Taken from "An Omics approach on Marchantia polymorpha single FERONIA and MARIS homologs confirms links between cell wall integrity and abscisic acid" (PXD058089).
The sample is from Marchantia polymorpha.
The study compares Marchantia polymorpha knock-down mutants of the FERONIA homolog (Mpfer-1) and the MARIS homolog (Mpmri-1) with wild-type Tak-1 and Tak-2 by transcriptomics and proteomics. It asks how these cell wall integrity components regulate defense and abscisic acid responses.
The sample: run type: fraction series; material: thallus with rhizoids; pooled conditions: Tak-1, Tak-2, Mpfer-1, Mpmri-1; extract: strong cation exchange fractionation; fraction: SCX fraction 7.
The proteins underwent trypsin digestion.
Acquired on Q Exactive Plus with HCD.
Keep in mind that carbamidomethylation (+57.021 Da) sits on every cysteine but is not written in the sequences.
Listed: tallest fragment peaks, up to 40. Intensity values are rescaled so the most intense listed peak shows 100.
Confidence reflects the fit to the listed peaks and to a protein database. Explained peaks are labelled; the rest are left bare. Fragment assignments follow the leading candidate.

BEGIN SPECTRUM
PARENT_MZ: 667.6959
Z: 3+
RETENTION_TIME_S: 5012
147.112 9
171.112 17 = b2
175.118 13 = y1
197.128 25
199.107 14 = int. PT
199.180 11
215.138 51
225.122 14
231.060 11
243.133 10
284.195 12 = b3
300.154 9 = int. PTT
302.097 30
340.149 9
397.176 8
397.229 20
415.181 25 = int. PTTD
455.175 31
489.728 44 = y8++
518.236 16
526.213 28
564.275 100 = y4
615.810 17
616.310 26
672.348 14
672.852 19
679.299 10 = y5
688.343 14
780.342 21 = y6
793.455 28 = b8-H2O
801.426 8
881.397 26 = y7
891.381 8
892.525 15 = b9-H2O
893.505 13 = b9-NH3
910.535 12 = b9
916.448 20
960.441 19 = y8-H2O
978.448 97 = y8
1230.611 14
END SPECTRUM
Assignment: IGLIQNATVLPTTDPYER 99%
Modifications: none; Calculated mass: 2000.0579 Da; Error: +4.0 ppm; Bond coverage: 9 of 17; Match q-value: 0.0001; Order not shown by the fragments: I1-G2, I4-V9, P15-E17
Probable second peptide in the scan: EIDDALLGGSIDIAVHSM[+15.9949]K (3+), giving y1 147.112, b2 243.133, y4 518.236, y6 688.343, y7 801.426, y8 916.448, y12 1230.611